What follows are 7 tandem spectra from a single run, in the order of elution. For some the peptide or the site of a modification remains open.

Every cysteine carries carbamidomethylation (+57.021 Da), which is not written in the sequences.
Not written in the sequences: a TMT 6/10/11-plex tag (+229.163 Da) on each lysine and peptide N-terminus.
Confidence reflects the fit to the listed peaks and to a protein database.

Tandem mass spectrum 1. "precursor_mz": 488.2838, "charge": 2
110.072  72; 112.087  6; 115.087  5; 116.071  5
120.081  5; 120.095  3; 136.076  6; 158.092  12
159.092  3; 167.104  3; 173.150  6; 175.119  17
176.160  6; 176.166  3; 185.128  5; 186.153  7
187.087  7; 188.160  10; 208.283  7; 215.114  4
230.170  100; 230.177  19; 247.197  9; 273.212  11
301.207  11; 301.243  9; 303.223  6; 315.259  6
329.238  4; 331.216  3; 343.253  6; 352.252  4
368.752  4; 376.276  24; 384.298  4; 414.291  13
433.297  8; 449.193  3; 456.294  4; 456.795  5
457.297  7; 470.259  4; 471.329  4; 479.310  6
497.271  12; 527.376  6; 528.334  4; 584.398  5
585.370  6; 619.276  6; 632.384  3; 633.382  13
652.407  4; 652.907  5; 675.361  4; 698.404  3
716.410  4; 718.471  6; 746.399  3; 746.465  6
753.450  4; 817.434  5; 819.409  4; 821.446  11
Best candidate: ALLGCGR, 90%
Formula: C38[13C]4H75N12[15N]O11S
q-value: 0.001
Observed mass: 974.553 Da
Peak annotations: y_1 = 175.119, y_4 = 449.193, y_6 = 675.361, b_1 = 301.207, b_2 = 414.291, b_3 = 527.376, b_4 = 584.398, y_1-NH3 = 158.092, y_2-NH3 = 215.114, a_1 = 273.212, imm(R-NH3) = 112.087, tag ion = 230.170

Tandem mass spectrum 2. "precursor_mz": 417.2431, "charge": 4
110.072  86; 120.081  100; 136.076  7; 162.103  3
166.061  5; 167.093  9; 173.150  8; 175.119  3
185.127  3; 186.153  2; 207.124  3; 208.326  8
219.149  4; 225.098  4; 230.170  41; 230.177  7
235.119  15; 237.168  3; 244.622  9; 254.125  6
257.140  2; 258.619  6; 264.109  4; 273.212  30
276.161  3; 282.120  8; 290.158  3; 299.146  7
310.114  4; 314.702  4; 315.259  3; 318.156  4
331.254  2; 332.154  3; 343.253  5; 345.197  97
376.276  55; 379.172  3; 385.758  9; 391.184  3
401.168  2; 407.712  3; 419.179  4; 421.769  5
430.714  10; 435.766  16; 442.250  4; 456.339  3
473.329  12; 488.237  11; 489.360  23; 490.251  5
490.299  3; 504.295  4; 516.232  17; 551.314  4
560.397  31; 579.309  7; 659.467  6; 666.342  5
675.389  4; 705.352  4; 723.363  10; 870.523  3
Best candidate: DPHSGHFVALK, 99%
Formula: C71[13C]8H122N18[15N]2O19
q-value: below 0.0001
Observed mass: 1664.943 Da
Peak annotations: y_1 = 376.276, y_2 = 489.360, y_3 = 560.397, y_4 = 659.467, b_1 = 345.197, b_2 = 442.250, b_3 = 579.309, b_3^2 = 290.158, b_4 = 666.342, b_5 = 723.363, b_6^2 = 430.714, b_5-H2O = 705.352, a_3 = 551.314, internal AL = 185.127, internal PH-CO = 207.124, internal HS = 225.098, internal PH = 235.119, internal HSG-H2O = 264.109, internal HSG = 282.120, internal PHSG = 379.172, internal HSGH = 419.179, internal PHSGH = 516.232, imm(H) = 110.072, imm(F) = 120.081, tag ion = 230.170

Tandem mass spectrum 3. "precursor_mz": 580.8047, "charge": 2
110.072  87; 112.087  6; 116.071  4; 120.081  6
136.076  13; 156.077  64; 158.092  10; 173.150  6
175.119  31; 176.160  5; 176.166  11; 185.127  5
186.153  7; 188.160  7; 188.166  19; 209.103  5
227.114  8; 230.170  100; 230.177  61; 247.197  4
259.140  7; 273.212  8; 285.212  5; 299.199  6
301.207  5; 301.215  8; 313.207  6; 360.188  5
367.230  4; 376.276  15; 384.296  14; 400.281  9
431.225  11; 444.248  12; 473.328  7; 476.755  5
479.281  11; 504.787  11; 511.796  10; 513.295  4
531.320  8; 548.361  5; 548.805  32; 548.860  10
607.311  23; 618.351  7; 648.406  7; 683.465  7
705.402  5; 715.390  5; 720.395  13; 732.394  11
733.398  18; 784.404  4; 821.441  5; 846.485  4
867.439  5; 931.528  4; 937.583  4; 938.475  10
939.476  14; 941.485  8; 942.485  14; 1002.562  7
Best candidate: M[+15.9949]MYLTTR, 70%; alternatively MM[+15.9949]YLTTR, 20%
Observed mass: 1159.595 Da
Peak annotations (first sequence): y_1 = 175.119, b_4 = 784.404, y_1-NH3 = 158.092, y_2-NH3 = 259.140, y_3-NH3 = 360.188, b_2-CH4SO = 444.248, b_3-CH4SO = 607.311, b_4-CH4SO = 720.395, b_5-CH4SO = 821.441, b_5-H2O = 867.439, prec-CH4SO^2 = 548.805, imm(R-NH3) = 112.087, imm(Y) = 136.076, tag ion = 230.170

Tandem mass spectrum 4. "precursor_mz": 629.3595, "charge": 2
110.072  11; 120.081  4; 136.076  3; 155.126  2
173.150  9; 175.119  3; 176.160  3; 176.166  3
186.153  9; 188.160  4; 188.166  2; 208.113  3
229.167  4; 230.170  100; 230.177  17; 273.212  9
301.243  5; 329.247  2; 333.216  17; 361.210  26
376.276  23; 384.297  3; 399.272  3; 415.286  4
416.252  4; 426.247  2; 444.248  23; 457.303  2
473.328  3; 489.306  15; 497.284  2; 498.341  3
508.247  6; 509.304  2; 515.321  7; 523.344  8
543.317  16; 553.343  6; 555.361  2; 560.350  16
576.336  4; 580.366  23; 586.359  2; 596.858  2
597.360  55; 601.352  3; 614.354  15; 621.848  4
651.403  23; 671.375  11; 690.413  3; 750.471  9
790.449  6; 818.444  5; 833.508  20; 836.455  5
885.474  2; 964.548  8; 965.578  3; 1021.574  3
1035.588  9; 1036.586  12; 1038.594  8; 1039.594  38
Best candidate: MM[+15.9949]VAGFK, 98%
Formula: C51[13C]8H98N10[15N]2O13S2
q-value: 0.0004
Observed mass: 1256.704 Da
Peak annotations: y_1 = 376.276, y_2 = 523.344, y_3 = 580.366, y_4 = 651.403, y_5 = 750.471, b_1 = 361.210, b_2 = 508.247, y_6-CH4SO = 833.508, b_2-CH4SO = 444.248, b_3-CH4SO = 543.317, b_4-CH4SO = 614.354, b_5-CH4SO = 671.375, b_6-CH4SO = 818.444, a_1 = 333.216, prec-CH4SO^2 = 597.360, imm(F) = 120.081, tag ion = 230.170

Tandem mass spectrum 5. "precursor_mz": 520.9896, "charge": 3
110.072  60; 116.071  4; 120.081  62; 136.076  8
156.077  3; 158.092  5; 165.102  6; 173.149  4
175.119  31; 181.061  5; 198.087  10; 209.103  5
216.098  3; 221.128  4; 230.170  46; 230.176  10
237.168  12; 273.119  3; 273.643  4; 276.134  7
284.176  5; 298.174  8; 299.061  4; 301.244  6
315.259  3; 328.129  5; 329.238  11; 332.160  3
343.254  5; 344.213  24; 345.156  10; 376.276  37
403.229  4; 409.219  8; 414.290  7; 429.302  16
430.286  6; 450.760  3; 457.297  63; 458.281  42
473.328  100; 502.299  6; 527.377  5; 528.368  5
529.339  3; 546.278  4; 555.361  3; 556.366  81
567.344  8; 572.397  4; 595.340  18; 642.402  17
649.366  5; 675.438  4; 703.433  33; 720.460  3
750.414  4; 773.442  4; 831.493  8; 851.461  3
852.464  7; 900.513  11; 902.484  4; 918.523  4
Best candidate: NIVFQSAVPK, 99%
Formula: C67[13C]8H123N15[15N]2O18
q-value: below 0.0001
Observed mass: 1559.947 Da
Peak annotations: y_1 = 376.276, y_2 = 473.328, y_2^2 = 237.168, y_3 = 572.397, b_1 = 344.213, b_2 = 457.297, b_3 = 556.366, b_4 = 703.433, b_5 = 831.493, b_6 = 918.523, b_6-H2O = 900.513, a_2 = 429.302, a_3 = 528.368, a_4 = 675.438, internal QS-H2O = 198.087, internal QS = 216.098, internal FQ = 276.134, imm(F) = 120.081, tag ion = 230.170

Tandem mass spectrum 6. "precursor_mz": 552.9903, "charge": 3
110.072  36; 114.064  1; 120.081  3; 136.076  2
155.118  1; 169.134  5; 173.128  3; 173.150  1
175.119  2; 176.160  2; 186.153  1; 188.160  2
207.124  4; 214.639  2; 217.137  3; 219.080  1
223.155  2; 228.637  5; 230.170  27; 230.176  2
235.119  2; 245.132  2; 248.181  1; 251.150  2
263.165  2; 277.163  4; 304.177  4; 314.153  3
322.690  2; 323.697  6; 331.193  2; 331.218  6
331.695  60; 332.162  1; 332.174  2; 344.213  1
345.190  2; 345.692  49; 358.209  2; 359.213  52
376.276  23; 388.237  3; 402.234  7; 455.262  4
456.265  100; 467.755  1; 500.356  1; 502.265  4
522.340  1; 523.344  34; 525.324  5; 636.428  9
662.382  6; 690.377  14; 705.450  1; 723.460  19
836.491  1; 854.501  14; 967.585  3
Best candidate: EPPHLMSIFK, 99%
Formula: C72[13C]8H127N15[15N]2O18S
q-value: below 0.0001
Observed mass: 1655.949 Da
Peak annotations: y_1 = 376.276, y_2 = 523.344, y_3 = 636.428, y_4 = 723.460, y_5 = 854.501, y_6 = 967.585, b_1 = 359.213, b_2 = 456.265, b_4 = 690.377, b_4^2 = 345.692, b_5^2 = 402.234, b_6^2 = 467.755, y_4-H2O = 705.450, y_5-H2O = 836.491, b_7-H2O^2 = 502.265, a_1 = 331.218, a_3 = 525.324, a_4 = 662.382, internal PH-CO = 207.124, internal LM-CO = 217.137, internal MS = 219.080, internal HL-CO = 223.155, internal PH = 235.119, internal LM = 245.132, internal HL = 251.150, internal LMS-H2O = 314.153, internal LMS = 332.162, internal PPH = 332.174, imm(H) = 110.072, imm(F) = 120.081, tag ion = 230.170

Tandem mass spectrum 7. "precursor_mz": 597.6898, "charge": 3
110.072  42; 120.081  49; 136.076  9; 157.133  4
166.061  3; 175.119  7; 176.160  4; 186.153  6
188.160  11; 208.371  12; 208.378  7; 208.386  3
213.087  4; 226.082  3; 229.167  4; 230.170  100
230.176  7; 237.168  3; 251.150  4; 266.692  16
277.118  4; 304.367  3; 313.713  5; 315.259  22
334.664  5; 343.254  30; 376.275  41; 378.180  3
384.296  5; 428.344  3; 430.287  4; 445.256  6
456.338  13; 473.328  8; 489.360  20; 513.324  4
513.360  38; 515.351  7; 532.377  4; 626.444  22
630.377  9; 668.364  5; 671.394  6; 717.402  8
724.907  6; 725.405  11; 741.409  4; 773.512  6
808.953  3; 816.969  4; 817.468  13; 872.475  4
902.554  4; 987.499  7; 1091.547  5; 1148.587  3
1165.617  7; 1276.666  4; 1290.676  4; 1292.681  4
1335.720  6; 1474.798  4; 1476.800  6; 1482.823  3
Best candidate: LLGIFENQDRK, 99%
Formula: C75[13C]8H137N19[15N]2O22
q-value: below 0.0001
Observed mass: 1790.048 Da
Peak annotations: y_1 = 376.275, y_2 = 532.377, y_2^2 = 266.692, y_5^2 = 445.256, y_7 = 1165.617, y_9 = 1335.720, y_9^2 = 668.364, y_10^2 = 724.907, b_1 = 343.254, b_2 = 456.338, b_3 = 513.360, b_4 = 626.444, b_5 = 773.512, b_6 = 902.554, y_2-NH3 = 515.351, y_3-NH3 = 630.377, y_5-NH3 = 872.475, y_7-NH3 = 1148.587, a_1 = 315.259, a_2 = 428.344, internal FE = 277.118, imm(F) = 120.081, tag ion = 230.170

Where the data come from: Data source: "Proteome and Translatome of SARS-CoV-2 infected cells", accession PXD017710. Material from Homo sapiens was analysed. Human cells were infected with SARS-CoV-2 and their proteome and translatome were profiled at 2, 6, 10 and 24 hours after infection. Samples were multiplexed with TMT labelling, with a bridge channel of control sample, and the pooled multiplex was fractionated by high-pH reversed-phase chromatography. Sample details: run type: fraction series; material: cells; fraction: 7. Digest: trypsin. Fragment spectra were generated by HCD and measured on Q Exactive HF.